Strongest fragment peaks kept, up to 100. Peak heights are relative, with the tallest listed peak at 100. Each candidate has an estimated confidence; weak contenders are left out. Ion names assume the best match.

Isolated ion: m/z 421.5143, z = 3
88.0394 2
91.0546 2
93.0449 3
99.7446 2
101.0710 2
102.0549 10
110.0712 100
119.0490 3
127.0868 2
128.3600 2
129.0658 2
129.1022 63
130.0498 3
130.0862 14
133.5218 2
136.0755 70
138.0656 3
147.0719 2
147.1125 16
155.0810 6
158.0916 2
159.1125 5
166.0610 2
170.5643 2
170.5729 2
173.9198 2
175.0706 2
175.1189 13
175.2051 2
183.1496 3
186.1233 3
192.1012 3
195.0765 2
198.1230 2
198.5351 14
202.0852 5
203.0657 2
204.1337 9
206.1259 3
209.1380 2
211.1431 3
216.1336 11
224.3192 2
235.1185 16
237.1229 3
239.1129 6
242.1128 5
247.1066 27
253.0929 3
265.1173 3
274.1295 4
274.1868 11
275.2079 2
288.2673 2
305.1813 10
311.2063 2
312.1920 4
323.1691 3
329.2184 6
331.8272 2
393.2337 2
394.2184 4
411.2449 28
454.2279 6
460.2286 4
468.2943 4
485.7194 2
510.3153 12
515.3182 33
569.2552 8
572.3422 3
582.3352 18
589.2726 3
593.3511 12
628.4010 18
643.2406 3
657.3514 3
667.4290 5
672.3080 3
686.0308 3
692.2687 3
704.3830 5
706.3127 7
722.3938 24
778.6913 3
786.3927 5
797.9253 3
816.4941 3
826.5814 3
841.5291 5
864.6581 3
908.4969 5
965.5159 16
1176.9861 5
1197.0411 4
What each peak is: imm(H) 110.07 | imm(Y) 136.08 | y(1)-18 129.10 | y(1) 147.11 | y(1)-17 130.09 | a(1) 102.05 | y(2) 204.13 | y(5) 569.26 | y(6) 706.31 | y(4) 454.23 | y(2)-18 186.12 | a(2) 265.12 | y(8)^2 485.72 | imm(D) 88.04
First choice: EYYTHDSYGK
Reliability: 0.99
Mods: none
Elemental formula: C57H75N13O20
Backbone bonds with an ion: 6 of 9
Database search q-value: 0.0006
Source protein: SHSP domain-containing protein (A0A3Q0KMT1)
Protein positions: 32-41
Organism: Schistosoma mansoni
Probable co-eluting peptide: HPGSVEM(+15.99)VHVR (3+, m/z 421.88): y(1) 175.12 | b(2) 235.12 | y(2) 274.19 | y(3) 411.24 | y(4) 510.32 | y(5) 657.35 | y(6) 786.39

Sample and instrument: Biological source: Schistosoma mansoni. Experimental condition: material: esophageal fragment of adult worm; time: adult, 45 days after mouse infection. Protein cleavage by trypsin. The experiment used Q Exactive HF as its mass spectrometer.